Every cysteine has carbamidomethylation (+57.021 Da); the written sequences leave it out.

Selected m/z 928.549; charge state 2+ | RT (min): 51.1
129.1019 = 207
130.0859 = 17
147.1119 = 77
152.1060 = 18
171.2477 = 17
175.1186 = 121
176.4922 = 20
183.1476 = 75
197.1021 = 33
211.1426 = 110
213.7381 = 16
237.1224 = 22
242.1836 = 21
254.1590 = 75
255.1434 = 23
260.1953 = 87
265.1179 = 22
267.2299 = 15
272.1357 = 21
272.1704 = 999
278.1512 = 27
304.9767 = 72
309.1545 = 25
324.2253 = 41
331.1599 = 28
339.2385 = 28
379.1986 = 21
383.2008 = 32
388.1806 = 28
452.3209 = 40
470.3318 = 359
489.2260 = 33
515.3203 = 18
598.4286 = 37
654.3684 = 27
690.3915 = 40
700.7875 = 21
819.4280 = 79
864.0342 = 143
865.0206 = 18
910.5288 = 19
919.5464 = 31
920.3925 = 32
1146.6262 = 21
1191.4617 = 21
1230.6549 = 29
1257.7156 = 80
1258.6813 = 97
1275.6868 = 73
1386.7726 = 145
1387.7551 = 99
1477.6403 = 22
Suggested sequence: EPRPPLEPQTIKPILK
Chance of being right: 99%
Lower-ranked matches: n/a
Chemical formula: C86H146N22O23
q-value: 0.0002
Protein: Stalled ribosome sensor GCN1 (Gcn1, E9PVA8)
Location: 2580-2595
Precursor neutral mass: 1855.083 Da
Fragment ions: 129.1019 (y1-H2O), 130.0859 (y1-NH3), 147.1119 (y1), 242.1836 (y2-H2O), 260.1953 (y2), 324.2253 (internal PIL), 339.2385 (internal IKP), 383.2008 (b3), 452.3209 (y4-H2O), 470.3318 (y4), 598.4286 (y5), 690.3915 (b6), 819.4280 (b7), 864.0342 (y15++), 919.5464 (parent-H2O++), 1258.6813 (b11), 1386.7726 (b12)

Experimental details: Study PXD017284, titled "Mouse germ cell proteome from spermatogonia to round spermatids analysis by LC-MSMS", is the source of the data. The sample originates from Mus musculus. Conditions of this sample: material: male germ cells; fraction: fraction 4. Protein cleavage by trypsin. The peptide ions were fragmented by HCD; the mass spectrometer was Q Exactive HF.